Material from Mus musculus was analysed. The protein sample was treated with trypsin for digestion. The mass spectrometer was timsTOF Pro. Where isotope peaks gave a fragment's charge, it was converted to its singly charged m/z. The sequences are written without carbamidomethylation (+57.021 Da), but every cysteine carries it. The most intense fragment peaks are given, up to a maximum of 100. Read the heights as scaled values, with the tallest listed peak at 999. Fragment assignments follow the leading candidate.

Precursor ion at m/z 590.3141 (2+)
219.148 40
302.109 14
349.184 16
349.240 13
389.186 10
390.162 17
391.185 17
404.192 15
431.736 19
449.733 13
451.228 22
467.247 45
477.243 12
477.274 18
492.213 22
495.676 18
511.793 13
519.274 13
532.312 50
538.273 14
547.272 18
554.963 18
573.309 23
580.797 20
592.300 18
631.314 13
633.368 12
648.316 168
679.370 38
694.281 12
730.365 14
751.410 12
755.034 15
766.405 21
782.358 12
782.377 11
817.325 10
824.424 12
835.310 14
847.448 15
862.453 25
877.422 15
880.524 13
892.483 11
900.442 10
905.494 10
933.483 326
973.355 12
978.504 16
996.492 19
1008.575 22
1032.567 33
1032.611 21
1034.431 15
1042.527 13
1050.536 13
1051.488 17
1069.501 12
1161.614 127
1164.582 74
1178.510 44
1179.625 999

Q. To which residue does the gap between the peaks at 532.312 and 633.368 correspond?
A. Between the peaks lies a gap of 101.056, matching threonine (T), for which the residue mass is 101.048.

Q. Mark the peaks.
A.
m/z 547.272: y5
m/z 648.316: y6
m/z 862.453: y7
m/z 431.736: y7++
m/z 933.483: y8
m/z 467.247: y8++
m/z 1032.567: y9
m/z 532.312: b4
m/z 633.368: b5
m/z 877.422: b7
m/z 219.148: a2
m/z 1179.625: precursor

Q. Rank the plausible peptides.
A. FVAK[hydroxyisobutyryl]TEDVGK
ID confidence: 90%

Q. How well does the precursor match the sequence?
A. Against the calculated m/z of 590.3164, the error is -3.9 ppm.

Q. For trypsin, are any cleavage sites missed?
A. The peptide contains none.